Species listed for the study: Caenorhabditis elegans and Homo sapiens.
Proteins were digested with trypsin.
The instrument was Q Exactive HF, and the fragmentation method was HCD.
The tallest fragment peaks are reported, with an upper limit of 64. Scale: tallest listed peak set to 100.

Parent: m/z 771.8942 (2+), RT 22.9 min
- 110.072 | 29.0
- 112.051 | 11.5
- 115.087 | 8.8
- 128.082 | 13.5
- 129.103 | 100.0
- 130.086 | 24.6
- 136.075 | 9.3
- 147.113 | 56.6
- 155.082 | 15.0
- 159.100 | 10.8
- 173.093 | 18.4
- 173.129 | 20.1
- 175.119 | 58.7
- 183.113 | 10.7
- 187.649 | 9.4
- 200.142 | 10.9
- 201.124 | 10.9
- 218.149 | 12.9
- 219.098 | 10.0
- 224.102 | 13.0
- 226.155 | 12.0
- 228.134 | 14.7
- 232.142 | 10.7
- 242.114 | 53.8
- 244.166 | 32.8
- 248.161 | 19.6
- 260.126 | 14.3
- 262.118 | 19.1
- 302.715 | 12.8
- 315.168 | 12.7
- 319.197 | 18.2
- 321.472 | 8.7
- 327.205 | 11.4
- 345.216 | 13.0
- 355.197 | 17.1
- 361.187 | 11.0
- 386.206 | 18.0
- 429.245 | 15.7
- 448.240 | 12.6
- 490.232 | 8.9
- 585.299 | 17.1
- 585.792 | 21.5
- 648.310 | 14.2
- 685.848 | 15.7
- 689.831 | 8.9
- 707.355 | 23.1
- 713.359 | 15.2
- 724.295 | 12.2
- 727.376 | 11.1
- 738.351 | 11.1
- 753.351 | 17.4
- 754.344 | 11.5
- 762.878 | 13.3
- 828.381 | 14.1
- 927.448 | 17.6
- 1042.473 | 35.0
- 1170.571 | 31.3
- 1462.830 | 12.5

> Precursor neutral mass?
Multiplying (m/z − 1.00728) by 2 gives a neutral mass of 1541.774 Da.

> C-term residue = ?
K, lysine.

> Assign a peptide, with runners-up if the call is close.
ATSIKDVDQHEATK
Confidence in the match: 0.99

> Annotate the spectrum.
[(147.113, "y1"), (248.161, "y2"), (319.197, "y3"), (448.240, "y4"), (585.299, "y5"), (713.359, "y6"), (828.381, "y7"), (927.448, "y8"), (1042.473, "y9"), (1170.571, "y10"), (585.792, "y10++"), (685.848, "y12++"), (173.093, "b2"), (260.126, "b3"), (648.310, "b12++"), (129.103, "y1-H2O"), (130.086, "y1-NH3"), (727.376, "y13-H2O++"), (155.082, "b2-H2O"), (242.114, "b3-H2O"), (355.197, "b4-H2O"), (689.831, "b13-H2O++"), (762.878, "parent-H2O++"), (173.129, "SI-CO internal"), (183.113, "SI-H2O internal"), (201.124, "SI internal"), (110.072, "immonium H")]

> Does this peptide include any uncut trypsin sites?
The missed-cleavage count is 1, with no cut after K5.

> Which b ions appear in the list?
b2, b3 and b12.